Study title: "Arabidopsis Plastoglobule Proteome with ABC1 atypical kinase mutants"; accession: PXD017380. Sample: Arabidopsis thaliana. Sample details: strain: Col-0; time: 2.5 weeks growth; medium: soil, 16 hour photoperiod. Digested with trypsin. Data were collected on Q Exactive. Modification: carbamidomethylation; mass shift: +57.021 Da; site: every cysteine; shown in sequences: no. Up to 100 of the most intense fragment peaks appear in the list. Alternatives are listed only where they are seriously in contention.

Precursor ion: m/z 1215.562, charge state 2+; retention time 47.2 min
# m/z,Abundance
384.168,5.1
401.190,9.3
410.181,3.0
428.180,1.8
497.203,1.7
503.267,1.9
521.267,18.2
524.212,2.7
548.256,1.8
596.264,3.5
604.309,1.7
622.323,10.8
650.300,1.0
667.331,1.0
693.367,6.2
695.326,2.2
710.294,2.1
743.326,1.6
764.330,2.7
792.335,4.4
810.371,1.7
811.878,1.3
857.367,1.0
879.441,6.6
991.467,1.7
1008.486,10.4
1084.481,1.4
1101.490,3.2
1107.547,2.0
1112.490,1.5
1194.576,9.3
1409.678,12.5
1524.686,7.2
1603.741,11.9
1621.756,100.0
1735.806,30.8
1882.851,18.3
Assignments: 521.267 y4; 622.323 y5; 693.367 y6; 879.441 y7; 1008.486 y8; 1107.547 y9; 1194.576 y10; 1409.678 y12; 1524.686 y13; 1621.756 y14; 1735.806 y15; 1882.851 y16; 401.190 b3; 548.256 b4; 695.326 b5; 503.267 y4-H2O; 604.309 y5-H2O; 991.467 y8-NH3; 1603.741 y14-H2O; 792.335 b6-NH3; 667.331 a5; 428.180 internal-PDSQ
Sequence: WVDFFNPDSQSVEWATPW[+3.9949]SK (good, 85%)
Modifications: oxidation to kynurenine on W18
Elemental formula: C114H152N26O34
Calculated monoisotopic mass: 2429.0964 Da
Share of listed intensity explained: 89%
Precursor neutral mass: 2429.109 Da